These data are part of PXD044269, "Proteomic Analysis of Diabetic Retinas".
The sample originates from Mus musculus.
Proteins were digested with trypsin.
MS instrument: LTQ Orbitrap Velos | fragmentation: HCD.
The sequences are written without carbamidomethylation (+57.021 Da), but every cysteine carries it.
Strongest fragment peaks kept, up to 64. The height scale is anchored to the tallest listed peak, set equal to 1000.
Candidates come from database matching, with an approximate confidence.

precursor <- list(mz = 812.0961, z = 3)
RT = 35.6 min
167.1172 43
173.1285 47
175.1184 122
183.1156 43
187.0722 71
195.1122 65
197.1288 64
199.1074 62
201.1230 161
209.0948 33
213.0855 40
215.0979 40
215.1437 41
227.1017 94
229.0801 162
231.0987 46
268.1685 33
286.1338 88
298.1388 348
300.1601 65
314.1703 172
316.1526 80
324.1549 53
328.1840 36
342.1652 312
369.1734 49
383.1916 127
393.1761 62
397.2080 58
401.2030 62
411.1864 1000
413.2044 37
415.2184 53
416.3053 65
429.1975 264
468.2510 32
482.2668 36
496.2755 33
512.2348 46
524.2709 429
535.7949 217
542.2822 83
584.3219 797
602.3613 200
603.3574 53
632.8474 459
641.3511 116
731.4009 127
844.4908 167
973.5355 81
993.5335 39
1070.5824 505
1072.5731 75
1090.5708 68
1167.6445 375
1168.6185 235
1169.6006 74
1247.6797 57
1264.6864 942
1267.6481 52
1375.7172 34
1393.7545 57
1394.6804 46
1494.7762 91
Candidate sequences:
1) [Acetyl]-ADLSLVDALTEPPPEIEGEIKR, very high
Modifications: acetylation on the N-terminus | Formula: C107H176N26O38 | Error: +1.1 ppm | Backbone bonds with an ion: 14 of 21 | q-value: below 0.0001 | Protein: Microtubule-associated protein 4 (Map4, P27546) | Position in protein: 2-23 | Taxon: Mus musculus | Neutral mass: 2433.266 Da | Order not shown by the fragments: A1-D2, D7-L9, T10-E11, G18-K21
Peaks accounted for:
167.1172,PP-28 internal
173.1285,LS-28 internal
175.1184,y1
187.0722,DA internal
195.1122,PP internal
199.1074,EP-28 internal
201.1230,LS internal
213.0855,TE-18 internal
227.1017,EP internal
229.0801,b2
231.0987,TE internal
298.1388,DLS-18 internal
314.1703,a3
316.1526,DLS internal
324.1549,b3-18
328.1840,LVD internal
342.1652,b3
401.2030,a4
411.1864,b4-18
415.2184,SLVD internal
429.1975,b4
524.2709,b5-18
535.7949,y9^2
542.2822,b5
584.3219,y10^2
602.3613,y5
632.8474,y11^2
641.3511,b6
731.4009,y6
844.4908,y7
973.5355,y8
1070.5824,y9
1167.6445,y10
1264.6864,y11
1267.6481,b12
1375.7172,y12-18
1494.7762,y13